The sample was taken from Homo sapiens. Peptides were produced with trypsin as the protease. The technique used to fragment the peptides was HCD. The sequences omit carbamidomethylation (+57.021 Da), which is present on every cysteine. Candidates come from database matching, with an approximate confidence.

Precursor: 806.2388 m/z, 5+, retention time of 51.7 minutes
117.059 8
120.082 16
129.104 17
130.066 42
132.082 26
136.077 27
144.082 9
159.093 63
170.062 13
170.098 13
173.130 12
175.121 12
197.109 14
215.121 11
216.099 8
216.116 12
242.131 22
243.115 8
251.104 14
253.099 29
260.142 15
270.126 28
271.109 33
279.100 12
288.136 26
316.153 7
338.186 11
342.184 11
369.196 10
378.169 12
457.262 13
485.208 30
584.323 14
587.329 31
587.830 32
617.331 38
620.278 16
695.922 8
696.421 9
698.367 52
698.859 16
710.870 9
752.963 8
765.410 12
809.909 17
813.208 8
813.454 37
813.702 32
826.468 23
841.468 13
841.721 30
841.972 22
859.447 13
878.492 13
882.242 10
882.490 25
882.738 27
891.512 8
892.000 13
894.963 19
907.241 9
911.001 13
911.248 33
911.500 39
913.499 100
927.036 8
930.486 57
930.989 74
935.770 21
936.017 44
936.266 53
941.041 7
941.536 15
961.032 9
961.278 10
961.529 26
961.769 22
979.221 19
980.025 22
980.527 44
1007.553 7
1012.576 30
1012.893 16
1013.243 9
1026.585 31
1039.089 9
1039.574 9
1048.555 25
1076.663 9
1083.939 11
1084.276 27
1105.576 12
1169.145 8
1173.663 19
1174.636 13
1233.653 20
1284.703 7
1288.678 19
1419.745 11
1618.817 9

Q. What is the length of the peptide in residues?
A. 35 amino acid residues.

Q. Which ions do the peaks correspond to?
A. 913.499 y7, 930.989 y16^2 13C, 159.093 immonium W, 930.486 y16^2, 698.367 y5, 980.527 y17^2 13C, 587.830 y9^2 13C, 587.329 y9^2, 1026.585 y8, 270.126 b2-H2O, 136.077 immonium Y, 1084.276 y29^3 13C, 288.136 b2, 1048.555 y18^2, 826.468 y6, 980.025 y17^2, 1173.663 y9, 894.963 y15^2, 979.221 y26^3, 1288.678 y10, 809.909 y13^2, 120.082 immonium F, 260.142 a2, 584.323 y4, 859.447 y14^2, 378.169 internal-VDY, 175.121 y1, 1083.939 y29^3, 338.186 y2, 369.196 b3-H2O, 1618.817 y13, 1169.145 y20^2, 316.153 internal-TVD, 1007.553 precursor^4

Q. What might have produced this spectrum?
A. WTVDYLSQVGGKKEVKIHVAAVAQMDFISKNFVYR, probability 99%

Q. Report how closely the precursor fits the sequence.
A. The m/z should be 806.2311 in theory, so the error is +9.6 ppm.